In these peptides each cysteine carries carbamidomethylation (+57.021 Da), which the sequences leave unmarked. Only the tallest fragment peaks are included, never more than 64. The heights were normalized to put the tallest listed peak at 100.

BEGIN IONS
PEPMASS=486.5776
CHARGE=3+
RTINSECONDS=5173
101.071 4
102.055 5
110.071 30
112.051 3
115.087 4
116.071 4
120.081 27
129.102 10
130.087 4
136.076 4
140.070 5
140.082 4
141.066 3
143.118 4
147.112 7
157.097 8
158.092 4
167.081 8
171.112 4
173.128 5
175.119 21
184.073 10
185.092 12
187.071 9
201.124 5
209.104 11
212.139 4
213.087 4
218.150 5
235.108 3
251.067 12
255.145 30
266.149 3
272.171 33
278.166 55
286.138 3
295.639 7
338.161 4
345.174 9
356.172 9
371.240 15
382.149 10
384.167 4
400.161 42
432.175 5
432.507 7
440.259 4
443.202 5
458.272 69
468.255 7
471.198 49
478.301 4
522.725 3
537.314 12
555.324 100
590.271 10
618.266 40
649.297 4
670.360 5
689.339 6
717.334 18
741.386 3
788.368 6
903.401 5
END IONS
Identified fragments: y1 at 175.119, y2 at 272.171, y3 at 371.240, y4 at 458.272, y5 at 555.324, y5++ at 278.166, y7 at 741.386, b3 at 400.161, b4 at 471.198, b5 at 618.266, b6 at 717.334, b7 at 788.368, b8 at 903.401, y1-NH3 at 158.092, y2-NH3 at 255.145, y4-H2O at 440.259, y5-H2O at 537.314, b3-H2O at 382.149, b8-H2O++ at 443.202, a2 at 235.108, a5 at 590.271, a6 at 689.339, internal VA-CO at 143.118, internal PS-CO at 157.097, internal PS-H2O at 167.081, internal VA at 171.112, internal PS at 185.092, internal AD at 187.071, internal HA at 209.104, internal DP at 213.087, internal VAD at 286.138, internal FHA at 356.172, imm H at 110.071, imm F at 120.081
First choice: DFHAFVADPSVPR
Conf.: 99%
Error: +0.7 ppm | Bonds covered: 10 of 12 | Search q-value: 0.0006 | From protein: ATP synthase subunit O, mitochondrial (D9Q98_000578, A0A9D4TYM1) | Protein positions: 78-90 | Neutral mass: 1456.711 Da | Order not fixed by the main ion series: D1-H3

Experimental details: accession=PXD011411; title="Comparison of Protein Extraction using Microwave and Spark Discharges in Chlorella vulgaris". The sample analysed here came from Chlorella vulgaris. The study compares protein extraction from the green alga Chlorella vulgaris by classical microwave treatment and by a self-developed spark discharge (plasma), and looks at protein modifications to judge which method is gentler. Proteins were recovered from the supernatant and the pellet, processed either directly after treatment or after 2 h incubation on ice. Experimental condition: material: whole cells; treatment: spark discharge; extract: pellet; time: directly processed. Enzyme: trypsin. Precursors were fragmented using HCD; instrument: Q Exactive.